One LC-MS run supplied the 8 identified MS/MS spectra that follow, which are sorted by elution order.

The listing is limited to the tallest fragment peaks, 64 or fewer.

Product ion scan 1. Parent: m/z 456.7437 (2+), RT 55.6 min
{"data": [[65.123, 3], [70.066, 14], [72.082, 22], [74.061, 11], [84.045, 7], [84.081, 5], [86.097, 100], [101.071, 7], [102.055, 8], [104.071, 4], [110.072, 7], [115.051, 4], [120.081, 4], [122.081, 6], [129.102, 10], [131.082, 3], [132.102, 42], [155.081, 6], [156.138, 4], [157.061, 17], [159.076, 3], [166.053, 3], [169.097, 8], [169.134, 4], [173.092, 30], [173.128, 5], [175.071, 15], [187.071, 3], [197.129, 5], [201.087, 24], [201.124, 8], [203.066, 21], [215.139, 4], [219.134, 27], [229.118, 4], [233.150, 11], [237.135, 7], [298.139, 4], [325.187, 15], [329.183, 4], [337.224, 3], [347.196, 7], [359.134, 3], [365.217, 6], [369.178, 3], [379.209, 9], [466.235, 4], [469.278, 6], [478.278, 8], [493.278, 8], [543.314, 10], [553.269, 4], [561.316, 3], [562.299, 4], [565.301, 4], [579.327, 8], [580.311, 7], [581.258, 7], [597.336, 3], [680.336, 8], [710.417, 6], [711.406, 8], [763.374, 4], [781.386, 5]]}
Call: SDLQHVTL
Conf.: 99%
Matched peaks:
| m/z | ion |
|---|---|
| 72.082 | immonium V |
| 74.061 | immonium T |
| 84.045 | immonium Q-NH3 |
| 86.097 | immonium L/I |
| 101.071 | immonium Q |
| 110.072 | immonium H |
| 132.102 | y1 |
| 173.128 | internal VT-CO |
| 175.071 | a2 |
| 201.124 | internal VT |
| 203.066 | b2 |
| 215.139 | y2-H2O |
| 229.118 | internal DL |
| 233.150 | y2 |
| 237.135 | internal HV |
| 298.139 | b3-H2O |
| 347.196 | y6-NH3++ |
| 379.209 | internal LQH |
| 469.278 | y4 |
| 478.278 | internal LQHV |
| 579.327 | y5-H2O |
| 580.311 | y5-NH3 |
| 597.336 | y5 |
| 680.336 | b6 |
| 710.417 | y6 |
| 763.374 | b7-H2O |
| 781.386 | b7 |

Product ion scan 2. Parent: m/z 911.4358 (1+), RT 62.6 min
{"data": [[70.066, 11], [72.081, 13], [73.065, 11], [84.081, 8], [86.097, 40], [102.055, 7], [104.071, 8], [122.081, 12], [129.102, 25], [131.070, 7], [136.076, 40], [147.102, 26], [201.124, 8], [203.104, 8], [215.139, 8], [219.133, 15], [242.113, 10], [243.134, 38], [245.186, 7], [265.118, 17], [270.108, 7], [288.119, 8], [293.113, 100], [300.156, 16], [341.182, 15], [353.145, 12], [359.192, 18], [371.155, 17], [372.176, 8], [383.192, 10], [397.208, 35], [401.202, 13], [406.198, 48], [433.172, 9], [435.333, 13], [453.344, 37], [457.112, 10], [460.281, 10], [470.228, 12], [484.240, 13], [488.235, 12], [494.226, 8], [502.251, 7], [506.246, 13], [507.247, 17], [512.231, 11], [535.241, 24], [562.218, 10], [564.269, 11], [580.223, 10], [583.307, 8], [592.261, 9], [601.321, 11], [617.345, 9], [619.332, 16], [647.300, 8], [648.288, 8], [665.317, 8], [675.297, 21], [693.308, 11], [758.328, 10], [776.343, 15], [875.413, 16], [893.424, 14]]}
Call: YELEGTTV
Conf.: 99%
Matched peaks:
| m/z | ion |
|---|---|
| 72.081 | immonium V |
| 86.097 | immonium L/I |
| 102.055 | immonium E |
| 136.076 | immonium Y |
| 201.124 | y2-H2O |
| 203.104 | internal TT |
| 215.139 | internal EL-CO |
| 219.133 | y2 |
| 243.134 | internal EL |
| 265.118 | a2 |
| 270.108 | internal EGT-H2O |
| 288.119 | internal EGT |
| 293.113 | b2 |
| 300.156 | internal LEG |
| 359.192 | y4-H2O |
| 372.176 | internal ELE |
| 401.202 | internal LEGT |
| 406.198 | b3 |
| 488.235 | y5-H2O |
| 506.246 | y5 |
| 507.247 | a4 |
| 535.241 | b4 |
| 564.269 | a5 |
| 592.261 | b5 |
| 601.321 | y6-H2O |
| 619.332 | y6 |
| 665.317 | a6 |
| 675.297 | b6-H2O |
| 693.308 | b6 |
| 776.343 | b7-H2O |
| 893.424 | parent-H2O |

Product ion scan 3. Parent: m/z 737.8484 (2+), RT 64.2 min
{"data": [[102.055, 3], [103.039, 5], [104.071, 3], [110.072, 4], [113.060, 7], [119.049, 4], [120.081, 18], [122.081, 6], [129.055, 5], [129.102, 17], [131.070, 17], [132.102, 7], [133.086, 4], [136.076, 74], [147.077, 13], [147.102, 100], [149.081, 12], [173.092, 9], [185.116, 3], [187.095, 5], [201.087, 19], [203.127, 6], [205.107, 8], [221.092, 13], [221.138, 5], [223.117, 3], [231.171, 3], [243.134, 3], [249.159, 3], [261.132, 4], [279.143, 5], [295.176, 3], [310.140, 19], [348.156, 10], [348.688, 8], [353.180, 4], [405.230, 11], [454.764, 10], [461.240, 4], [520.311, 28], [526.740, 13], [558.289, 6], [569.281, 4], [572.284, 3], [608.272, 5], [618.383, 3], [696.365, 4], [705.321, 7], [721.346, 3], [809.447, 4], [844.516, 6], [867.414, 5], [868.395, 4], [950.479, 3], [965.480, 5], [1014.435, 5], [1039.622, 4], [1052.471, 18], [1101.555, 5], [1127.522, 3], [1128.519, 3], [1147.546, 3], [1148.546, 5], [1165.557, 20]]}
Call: AEFLM(ox)KNSDLYGA
Conf.: 99%
Matched peaks:
| m/z | ion |
|---|---|
| 102.055 | immonium E |
| 120.081 | immonium F |
| 136.076 | immonium Y |
| 147.077 | y2 |
| 173.092 | a2 |
| 201.087 | b2 |
| 310.140 | y3 |
| 348.156 | b3 |
| 461.240 | b4 |
| 526.740 | b9++ |
| 608.272 | b5 |
| 867.414 | y8 |
| 1052.471 | b9 |
| 1101.555 | b10-CH4SO |
| 1147.546 | b10-H2O |
| 1165.557 | b10 |

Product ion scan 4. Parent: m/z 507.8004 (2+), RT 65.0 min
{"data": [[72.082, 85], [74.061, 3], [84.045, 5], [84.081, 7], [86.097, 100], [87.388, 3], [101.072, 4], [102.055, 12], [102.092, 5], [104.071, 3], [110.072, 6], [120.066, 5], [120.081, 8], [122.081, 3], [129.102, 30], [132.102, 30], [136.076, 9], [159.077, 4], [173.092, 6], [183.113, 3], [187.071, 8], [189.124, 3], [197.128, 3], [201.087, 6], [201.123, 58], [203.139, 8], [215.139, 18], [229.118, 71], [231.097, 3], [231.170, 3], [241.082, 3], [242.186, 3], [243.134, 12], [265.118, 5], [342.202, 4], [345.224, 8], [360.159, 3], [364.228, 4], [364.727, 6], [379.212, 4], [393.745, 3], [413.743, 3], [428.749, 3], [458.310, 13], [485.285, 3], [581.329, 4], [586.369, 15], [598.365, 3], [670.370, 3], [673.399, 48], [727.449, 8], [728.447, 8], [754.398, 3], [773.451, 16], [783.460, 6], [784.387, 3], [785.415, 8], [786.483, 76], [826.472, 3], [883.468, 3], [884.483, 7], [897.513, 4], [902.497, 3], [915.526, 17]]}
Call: VELSQLRVA
Conf.: 99%
Matched peaks:
| m/z | ion |
|---|---|
| 72.082 | immonium V |
| 84.045 | immonium E-H2O |
| 86.097 | immonium L/I |
| 101.072 | immonium Q |
| 102.055 | immonium E |
| 189.124 | y2 |
| 201.123 | a2 |
| 215.139 | internal EL-CO |
| 229.118 | b2 |
| 243.134 | internal EL |
| 342.202 | b3 |
| 345.224 | y3 |
| 393.745 | y7++ |
| 413.743 | b7++ |
| 458.310 | y4 |
| 485.285 | internal SQLR |
| 586.369 | y5 |
| 673.399 | y6 |
| 786.483 | y7 |
| 826.472 | b7 |
| 897.513 | y8-H2O |
| 915.526 | y8 |

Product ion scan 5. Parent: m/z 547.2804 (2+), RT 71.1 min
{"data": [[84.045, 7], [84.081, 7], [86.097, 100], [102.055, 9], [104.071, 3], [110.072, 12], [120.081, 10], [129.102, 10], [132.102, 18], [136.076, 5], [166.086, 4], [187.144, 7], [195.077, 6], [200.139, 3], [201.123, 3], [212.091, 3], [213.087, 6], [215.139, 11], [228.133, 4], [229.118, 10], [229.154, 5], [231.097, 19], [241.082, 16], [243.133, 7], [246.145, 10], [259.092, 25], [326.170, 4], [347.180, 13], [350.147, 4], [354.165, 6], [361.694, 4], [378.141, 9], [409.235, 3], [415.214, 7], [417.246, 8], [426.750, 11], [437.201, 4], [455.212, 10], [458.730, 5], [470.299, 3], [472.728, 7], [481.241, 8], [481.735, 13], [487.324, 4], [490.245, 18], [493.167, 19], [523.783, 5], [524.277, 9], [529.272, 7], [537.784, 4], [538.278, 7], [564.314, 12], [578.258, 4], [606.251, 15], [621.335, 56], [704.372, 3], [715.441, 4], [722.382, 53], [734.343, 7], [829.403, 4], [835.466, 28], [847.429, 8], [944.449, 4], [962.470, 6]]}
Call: EELTGFREL
Conf.: 99%
Matched peaks:
| m/z | ion |
|---|---|
| 84.045 | immonium E-H2O |
| 86.097 | immonium L/I |
| 102.055 | a1 |
| 120.081 | immonium F |
| 132.102 | y1 |
| 187.144 | internal LT-CO |
| 215.139 | internal LT |
| 231.097 | a2 |
| 241.082 | b2-H2O |
| 243.133 | y2-H2O |
| 259.092 | b2 |
| 354.165 | b3-H2O |
| 361.694 | y6++ |
| 409.235 | y7-H2O++ |
| 417.246 | y3 |
| 455.212 | b4-H2O |
| 472.728 | b8-H2O++ |
| 481.735 | b8++ |
| 538.278 | parent-H2O++ |
| 564.314 | y4 |
| 621.335 | y5 |
| 704.372 | y6-H2O |
| 722.382 | y6 |
| 835.466 | y7 |
| 944.449 | b8-H2O |

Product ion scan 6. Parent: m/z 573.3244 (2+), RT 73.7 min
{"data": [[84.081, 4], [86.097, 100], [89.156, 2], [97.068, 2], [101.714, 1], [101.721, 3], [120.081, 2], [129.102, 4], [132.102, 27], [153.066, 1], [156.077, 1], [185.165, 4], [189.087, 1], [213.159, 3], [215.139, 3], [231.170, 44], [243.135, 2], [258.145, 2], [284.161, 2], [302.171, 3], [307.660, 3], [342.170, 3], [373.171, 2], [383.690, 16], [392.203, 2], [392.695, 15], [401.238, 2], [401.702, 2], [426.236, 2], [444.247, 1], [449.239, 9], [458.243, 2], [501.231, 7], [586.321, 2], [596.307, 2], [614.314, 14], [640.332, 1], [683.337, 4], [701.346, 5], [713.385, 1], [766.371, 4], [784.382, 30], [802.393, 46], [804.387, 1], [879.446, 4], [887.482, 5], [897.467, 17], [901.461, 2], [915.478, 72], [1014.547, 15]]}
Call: KEDGAISTIVL
Conf.: 99%
Matched peaks:
| m/z | ion |
|---|---|
| 84.081 | immonium K-NH3 |
| 86.097 | immonium L/I |
| 132.102 | y1 |
| 189.087 | internal ST |
| 213.159 | y2-H2O |
| 215.139 | internal TI |
| 231.170 | y2 |
| 258.145 | b2 |
| 284.161 | internal IST-H2O |
| 302.171 | internal IST |
| 307.660 | b6++ |
| 342.170 | b7-H2O++ |
| 373.171 | b3 |
| 392.695 | b8-H2O++ |
| 401.238 | internal STIV |
| 401.702 | b8++ |
| 449.239 | b9-H2O++ |
| 458.243 | b9++ |
| 501.231 | b5 |
| 586.321 | a6 |
| 596.307 | b6-H2O |
| 614.314 | b6 |
| 683.337 | b7-H2O |
| 701.346 | b7 |
| 784.382 | b8-H2O |
| 802.393 | b8 |
| 887.482 | a9 |
| 897.467 | b9-H2O |
| 915.478 | b9 |
| 1014.547 | b10 |

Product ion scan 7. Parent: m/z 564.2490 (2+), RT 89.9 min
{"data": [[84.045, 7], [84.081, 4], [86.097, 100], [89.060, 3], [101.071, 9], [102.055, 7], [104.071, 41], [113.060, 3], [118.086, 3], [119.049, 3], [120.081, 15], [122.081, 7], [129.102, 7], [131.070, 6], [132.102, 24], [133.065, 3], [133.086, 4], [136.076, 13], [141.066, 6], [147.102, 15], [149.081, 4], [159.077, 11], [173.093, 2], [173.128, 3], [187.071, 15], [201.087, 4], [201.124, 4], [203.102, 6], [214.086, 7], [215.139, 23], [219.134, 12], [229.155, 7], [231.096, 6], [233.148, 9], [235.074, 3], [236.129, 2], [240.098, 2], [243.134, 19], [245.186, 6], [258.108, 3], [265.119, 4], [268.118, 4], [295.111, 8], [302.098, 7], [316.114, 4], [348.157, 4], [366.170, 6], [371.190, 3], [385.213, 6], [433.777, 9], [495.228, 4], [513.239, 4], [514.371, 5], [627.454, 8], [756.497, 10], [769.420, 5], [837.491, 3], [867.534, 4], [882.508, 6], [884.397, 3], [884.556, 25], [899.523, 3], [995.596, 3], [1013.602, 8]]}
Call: GEDAELFM(ox)SL
Conf.: 99%
Matched peaks:
| m/z | ion |
|---|---|
| 84.045 | immonium E-H2O |
| 86.097 | immonium L/I |
| 102.055 | immonium E |
| 120.081 | immonium F |
| 132.102 | y1 |
| 159.077 | a2 |
| 187.071 | b2 |
| 201.124 | y2-H2O |
| 219.134 | y2 |
| 302.098 | b3 |
| 316.114 | internal EDA |
| 348.157 | y3-H2O |
| 366.170 | y3 |
| 495.228 | y4-H2O |
| 513.239 | y4 |
Probably mixed in: IEQEIRILL [z=2] - b2 243.134, y2 245.186, b3 371.190, y4 514.371, y5 627.454, y6 756.497, b6 769.420, b7 882.508, y7 884.556, y8 1013.602

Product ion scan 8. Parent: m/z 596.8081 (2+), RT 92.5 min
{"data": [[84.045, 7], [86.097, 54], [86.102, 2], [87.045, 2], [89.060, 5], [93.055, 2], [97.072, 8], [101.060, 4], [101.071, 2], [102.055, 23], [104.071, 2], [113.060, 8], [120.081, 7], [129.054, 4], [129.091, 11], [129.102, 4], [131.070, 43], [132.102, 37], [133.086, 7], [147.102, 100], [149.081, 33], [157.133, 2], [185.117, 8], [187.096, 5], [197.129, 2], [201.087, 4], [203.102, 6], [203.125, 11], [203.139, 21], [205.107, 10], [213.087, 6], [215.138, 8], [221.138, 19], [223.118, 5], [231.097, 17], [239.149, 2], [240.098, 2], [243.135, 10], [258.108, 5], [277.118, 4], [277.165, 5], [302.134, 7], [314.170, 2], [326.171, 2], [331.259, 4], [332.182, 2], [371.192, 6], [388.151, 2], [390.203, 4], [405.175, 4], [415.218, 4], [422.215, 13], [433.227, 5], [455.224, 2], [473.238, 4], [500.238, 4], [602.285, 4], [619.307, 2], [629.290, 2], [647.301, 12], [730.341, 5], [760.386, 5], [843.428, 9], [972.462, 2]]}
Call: IEQEFLTEAL
Conf.: 99%
Matched peaks:
| m/z | ion |
|---|---|
| 84.045 | immonium E-H2O |
| 86.097 | immonium L/I |
| 101.071 | immonium Q |
| 102.055 | immonium E |
| 120.081 | immonium F |
| 132.102 | y1 |
| 203.139 | y2 |
| 215.138 | a2 |
| 243.135 | b2 |
| 302.134 | internal TEA |
| 314.170 | y3-H2O |
| 332.182 | y3 |
| 371.192 | b3 |
| 390.203 | internal EFL |
| 405.175 | internal QEF |
| 415.218 | y4-H2O |
| 433.227 | y4 |
| 500.238 | b4 |
| 619.307 | a5 |
| 629.290 | b5-H2O |
| 647.301 | b5 |
| 760.386 | b6 |
| 843.428 | b7-H2O |
| 972.462 | b8-H2O |

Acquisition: The analysed material came from Homo sapiens. Experimental condition: strain: HMy2.C1R transfected with HLA-B*40:02; material: B lymphoblastoid cells; extract: HLA class I-bound peptides (W6/32 immunoaffinity, acid elution). Enzyme field: none; sample not digested. The spectra come from Q Exactive, and fragmentation was by HCD.